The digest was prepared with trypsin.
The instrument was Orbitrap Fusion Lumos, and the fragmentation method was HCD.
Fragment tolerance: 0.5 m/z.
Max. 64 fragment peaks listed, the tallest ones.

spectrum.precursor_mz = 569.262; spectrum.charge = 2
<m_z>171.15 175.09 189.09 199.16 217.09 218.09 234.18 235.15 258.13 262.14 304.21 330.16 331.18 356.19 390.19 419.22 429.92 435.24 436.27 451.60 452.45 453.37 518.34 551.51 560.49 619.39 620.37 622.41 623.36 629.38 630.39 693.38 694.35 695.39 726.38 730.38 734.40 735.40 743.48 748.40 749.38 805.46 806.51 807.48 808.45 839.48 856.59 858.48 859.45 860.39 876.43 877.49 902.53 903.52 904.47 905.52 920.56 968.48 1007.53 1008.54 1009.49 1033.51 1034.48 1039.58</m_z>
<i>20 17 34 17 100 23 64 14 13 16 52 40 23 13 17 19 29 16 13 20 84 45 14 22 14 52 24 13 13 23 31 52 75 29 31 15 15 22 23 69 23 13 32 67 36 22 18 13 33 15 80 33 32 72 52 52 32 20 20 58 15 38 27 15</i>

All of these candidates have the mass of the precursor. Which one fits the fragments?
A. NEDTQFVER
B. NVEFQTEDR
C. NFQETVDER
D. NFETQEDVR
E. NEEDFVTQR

Answer: C, NFQETVDER. Matching b and y ions: 4 for A, 2 for B, 9 for C, 6 for D and 2 for E.

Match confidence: 99%
Peak identities:
876.43 y7+
748.40 y6+
234.18 a2+
619.39 y5+
304.21 y2+
877.49 y7+ M+1
749.38 y6+ M+1
419.22 y3+
175.09 y1+
390.19 b3+
262.14 b2+
730.38 y6-H2O+
560.49 prec-H2O++
518.34 y4+
858.48 y7-H2O+